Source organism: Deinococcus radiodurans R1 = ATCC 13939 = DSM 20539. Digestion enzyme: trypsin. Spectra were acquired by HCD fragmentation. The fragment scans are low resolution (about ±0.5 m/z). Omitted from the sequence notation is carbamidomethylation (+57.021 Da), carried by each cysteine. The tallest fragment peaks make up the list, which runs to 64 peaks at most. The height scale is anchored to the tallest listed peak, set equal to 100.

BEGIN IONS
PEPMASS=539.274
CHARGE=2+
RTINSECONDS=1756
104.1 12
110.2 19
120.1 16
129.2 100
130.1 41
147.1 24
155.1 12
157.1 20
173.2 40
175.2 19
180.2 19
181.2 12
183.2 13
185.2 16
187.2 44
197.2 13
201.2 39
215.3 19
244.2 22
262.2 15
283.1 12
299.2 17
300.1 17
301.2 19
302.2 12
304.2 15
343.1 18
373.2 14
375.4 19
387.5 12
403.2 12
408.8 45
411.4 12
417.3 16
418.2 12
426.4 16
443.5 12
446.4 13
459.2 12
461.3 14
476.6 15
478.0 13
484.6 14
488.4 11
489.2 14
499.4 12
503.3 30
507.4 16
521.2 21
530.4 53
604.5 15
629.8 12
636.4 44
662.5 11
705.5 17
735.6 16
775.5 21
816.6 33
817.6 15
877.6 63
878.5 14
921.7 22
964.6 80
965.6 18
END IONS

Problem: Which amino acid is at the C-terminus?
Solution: That is lysine (K).

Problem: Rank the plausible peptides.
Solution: ISGDTTGALDK
Confidence: 0.99
Could also be: none close

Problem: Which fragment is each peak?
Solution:
  147.1 y1
  262.2 y2
  375.4 y3
  446.4 y4
  503.3 y5
  604.5 y6
  705.5 y7
  877.6 y9
  964.6 y10
  201.2 b2
  373.2 b4
  816.6 b9
  129.2 y1-18
  244.2 y2-18
  183.2 b2-18
  173.2 a2
  530.4 parent-18^2+
  817.6 b9 M+1
  878.5 y9 M+1
  965.6 y10 M+1

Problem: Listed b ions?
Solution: b2, b4 and b9.